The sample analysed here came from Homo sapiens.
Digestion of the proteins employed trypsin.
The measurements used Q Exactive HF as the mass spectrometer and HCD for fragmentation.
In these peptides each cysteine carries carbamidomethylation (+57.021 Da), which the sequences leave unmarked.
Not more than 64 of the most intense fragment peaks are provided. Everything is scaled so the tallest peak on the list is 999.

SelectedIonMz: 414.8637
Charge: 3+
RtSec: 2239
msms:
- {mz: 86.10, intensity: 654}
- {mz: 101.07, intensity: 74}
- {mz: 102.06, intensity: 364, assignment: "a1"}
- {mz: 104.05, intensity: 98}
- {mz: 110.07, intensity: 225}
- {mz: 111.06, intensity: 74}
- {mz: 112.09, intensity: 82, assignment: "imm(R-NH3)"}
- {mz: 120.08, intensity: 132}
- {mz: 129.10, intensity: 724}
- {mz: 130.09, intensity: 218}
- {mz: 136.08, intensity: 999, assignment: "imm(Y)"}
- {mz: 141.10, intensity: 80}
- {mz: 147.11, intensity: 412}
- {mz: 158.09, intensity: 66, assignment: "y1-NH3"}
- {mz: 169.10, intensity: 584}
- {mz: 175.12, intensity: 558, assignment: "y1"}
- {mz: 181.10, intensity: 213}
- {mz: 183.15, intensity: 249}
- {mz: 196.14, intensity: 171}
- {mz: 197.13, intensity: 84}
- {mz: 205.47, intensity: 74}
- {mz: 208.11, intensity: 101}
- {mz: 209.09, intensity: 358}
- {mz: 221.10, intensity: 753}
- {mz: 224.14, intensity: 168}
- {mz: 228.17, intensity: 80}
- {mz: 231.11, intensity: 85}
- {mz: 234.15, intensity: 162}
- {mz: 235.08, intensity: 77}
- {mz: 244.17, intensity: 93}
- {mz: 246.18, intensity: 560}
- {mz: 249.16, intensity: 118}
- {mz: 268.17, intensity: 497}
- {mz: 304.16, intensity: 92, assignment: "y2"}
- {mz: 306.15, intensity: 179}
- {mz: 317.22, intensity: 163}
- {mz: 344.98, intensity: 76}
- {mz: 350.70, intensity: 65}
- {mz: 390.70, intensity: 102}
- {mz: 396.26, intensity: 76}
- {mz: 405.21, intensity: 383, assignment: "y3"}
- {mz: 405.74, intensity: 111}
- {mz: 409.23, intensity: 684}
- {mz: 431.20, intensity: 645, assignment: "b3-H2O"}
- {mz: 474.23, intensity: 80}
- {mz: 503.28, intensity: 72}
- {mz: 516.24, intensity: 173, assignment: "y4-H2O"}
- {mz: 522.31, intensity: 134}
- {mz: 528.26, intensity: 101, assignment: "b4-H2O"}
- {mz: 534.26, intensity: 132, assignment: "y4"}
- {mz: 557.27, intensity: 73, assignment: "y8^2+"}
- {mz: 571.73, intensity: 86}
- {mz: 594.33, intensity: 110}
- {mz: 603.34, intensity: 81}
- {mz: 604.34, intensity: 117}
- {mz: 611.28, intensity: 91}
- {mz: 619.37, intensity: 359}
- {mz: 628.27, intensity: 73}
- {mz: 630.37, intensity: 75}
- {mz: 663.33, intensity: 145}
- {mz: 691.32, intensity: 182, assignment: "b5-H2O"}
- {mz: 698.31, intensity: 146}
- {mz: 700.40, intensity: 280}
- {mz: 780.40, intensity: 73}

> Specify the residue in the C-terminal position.
The residue is arginine (R).

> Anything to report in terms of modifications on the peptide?
Negative.

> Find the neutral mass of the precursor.
Neutral mass = 3 × (m/z − 1.00728) = 1241.569 Da.

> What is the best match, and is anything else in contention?
EYRPYETER
Estimated confidence: 99%

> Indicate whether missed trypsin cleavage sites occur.
It has none.

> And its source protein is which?
Intracellular hyaluronan-binding protein 4 (HABP4, Q5JVS0), residues 150 to 158.